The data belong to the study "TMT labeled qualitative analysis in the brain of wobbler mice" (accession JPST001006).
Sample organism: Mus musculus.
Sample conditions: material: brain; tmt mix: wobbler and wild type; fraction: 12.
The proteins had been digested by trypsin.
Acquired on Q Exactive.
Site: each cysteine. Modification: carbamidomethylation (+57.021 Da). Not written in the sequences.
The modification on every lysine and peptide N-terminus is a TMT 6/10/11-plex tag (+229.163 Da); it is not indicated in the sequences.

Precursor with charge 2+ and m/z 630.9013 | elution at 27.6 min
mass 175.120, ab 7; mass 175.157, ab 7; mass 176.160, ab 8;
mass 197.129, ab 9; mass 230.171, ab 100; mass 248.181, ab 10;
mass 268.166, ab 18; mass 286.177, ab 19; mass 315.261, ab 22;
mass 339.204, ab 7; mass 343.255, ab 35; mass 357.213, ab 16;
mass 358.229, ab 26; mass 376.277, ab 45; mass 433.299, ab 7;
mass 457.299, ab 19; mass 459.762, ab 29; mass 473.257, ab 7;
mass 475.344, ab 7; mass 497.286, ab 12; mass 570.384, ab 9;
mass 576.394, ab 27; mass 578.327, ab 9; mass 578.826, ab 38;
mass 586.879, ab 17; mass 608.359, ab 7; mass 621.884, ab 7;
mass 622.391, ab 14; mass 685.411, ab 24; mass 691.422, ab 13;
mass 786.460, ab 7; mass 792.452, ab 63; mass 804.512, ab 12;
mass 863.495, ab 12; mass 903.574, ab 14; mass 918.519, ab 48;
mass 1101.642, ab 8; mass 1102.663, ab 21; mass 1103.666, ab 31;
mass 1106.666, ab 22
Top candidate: QVIDTVK
ID confidence: confident
Alternatives: none
PTMs: only the fixed ones | Calculated monoisotopic mass: 1259.7855 Da | Precursor error: +2.0 ppm | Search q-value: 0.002 | Protein match: Syntaphilin (Snph, Q80U23) | Position in protein: 147-153 | Residues the ladder does not order: none
Ion assignments: 230.171 intact tag, 358.229 b1, 376.277 y1, 457.299 b2, 475.344 y2, 570.384 b3, 576.394 y3, 622.391 prec-NH3++, 685.411 b4, 691.422 y4, 786.460 b5, 804.512 y5, 903.574 y6